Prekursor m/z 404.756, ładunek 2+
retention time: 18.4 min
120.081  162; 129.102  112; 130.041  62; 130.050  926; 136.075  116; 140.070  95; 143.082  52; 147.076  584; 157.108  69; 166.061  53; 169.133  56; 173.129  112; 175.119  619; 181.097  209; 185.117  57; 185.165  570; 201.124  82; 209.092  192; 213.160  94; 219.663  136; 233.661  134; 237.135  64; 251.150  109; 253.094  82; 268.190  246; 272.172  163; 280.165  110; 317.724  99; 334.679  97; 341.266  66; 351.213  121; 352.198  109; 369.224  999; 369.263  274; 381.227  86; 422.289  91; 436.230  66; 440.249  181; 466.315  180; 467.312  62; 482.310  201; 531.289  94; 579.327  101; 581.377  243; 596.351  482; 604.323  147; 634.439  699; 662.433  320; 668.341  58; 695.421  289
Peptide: LVRPPVQ - fairly confident
Chemical formula: C37H65N11O9; Cleavages seen: 5 of 6; Stretches of unproven order: P5-V6
Peak assignments: 130.050: y(1)-NH3, 147.076: y(1), 185.165: a(2), 213.160: b(2), 233.661: b(4)++, 341.266: a(3), 351.213: internal-RPP, 369.263: b(3), 440.249: y(4), 466.315: b(4), 579.327: y(5)-NH3, 596.351: y(5), 634.439: a(6), 662.433: b(6), 695.421: y(6)

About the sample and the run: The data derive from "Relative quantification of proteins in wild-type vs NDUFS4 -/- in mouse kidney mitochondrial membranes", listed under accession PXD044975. Organism: Mus musculus. The sample: material: kidney mitochondrial membranes; genotype: Ndufs4 knockout (-/-); health: Leigh syndrome model; time: age 4-5 weeks. Enzymatic digestion was performed using trypsin. Acquisition details: instrument Q Exactive HF, fragmentation HCD.